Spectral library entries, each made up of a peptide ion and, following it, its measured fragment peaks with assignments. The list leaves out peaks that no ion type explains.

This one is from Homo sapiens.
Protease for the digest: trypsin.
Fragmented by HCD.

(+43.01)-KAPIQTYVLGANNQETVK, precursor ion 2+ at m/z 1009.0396
(129.102 23) [y(1)-H2O+]
(130.086 8) [y(1)-NH3+]
(147.113 25) [y(1)+]
(169.097 8) [AP internal]
(183.149 49) [PI-CO internal]
(211.144 27) [PI internal]
(215.151 11) [a(2)+]
(225.135 11) [b(2)-H2O+]
(226.119 7) [b(2)-NH3+]
(228.170 9) [y(2)-H2O+]
(230.114 8) [QT internal]
(243.145 21) [b(2)+]
(246.182 12) [y(2)+]
(323.172 11) [b(3)-NH3+]
(339.202 78) [PIQ internal]
(347.228 23) [y(3)+]
(357.153 8) [NNQ internal]
(364.188 9) [TYV internal]
(410.239 15) [APIQ internal]
(425.289 8) [a(4)+]
(436.256 12) [b(4)-NH3+]
(440.250 23) [PIQT internal]
(453.283 12) [b(4)+]
(476.270 17) [y(4)+]
(492.245 13) [QTYV internal]
(603.314 16) [PIQTY internal]
(604.328 14) [y(5)+]
(702.382 22) [PIQTYV internal]
(718.370 17) [y(6)+]
(832.416 24) [y(7)+]
(903.454 25) [y(8)+]
(943.450 9) [y(9)-NH3+]
(960.473 100) [y(9)+]
(1056.542 12) [y(10)-NH3+]
(1073.558 80) [y(10)+]
(1172.627 44) [y(11)+]
(1335.693 43) [y(12)+]
(1419.714 9) [y(13)-NH3+]
(1436.736 41) [y(13)+]
(1547.776 23) [y(14)-NH3+]
(1564.799 23) [y(14)+]
(1774.919 16) [y(16)+]
Posterior probability: 99%